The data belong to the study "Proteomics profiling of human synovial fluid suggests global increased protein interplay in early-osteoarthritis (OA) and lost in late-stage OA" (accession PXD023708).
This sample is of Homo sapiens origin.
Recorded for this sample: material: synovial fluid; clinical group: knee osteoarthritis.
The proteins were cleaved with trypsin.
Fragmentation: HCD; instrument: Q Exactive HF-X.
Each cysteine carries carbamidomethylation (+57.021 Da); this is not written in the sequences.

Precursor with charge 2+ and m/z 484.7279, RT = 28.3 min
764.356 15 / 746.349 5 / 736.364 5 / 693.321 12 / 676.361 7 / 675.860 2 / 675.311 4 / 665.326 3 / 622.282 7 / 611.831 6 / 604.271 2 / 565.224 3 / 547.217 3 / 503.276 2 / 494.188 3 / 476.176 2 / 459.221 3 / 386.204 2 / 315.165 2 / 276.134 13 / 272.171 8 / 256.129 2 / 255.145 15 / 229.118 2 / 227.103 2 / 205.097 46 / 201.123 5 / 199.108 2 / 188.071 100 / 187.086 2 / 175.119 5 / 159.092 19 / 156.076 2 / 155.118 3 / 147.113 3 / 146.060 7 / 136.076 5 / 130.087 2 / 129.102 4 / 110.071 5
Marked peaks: 205.10 -> y(1) | 159.09 -> imm(W) | 764.36 -> b(8) | 276.13 -> y(2) | 693.32 -> b(7) | 622.28 -> b(6) | 746.35 -> b(8)-H2O | 736.36 -> a(8) | 136.08 -> imm(Y) | 675.31 -> b(7)-H2O | 665.33 -> a(7) | 459.22 -> b(5) | 315.17 -> b(3) | 187.09 -> y(1)-H2O | 604.27 -> b(6)-H2O
Suggested sequence: KADGSYAAW 99%
Formula: C44H61N11O14
Intensity explained: 42%
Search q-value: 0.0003
Specificity: one end was not made by the enzyme
Residues whose order the peaks leave open: K1-D3, G4-S5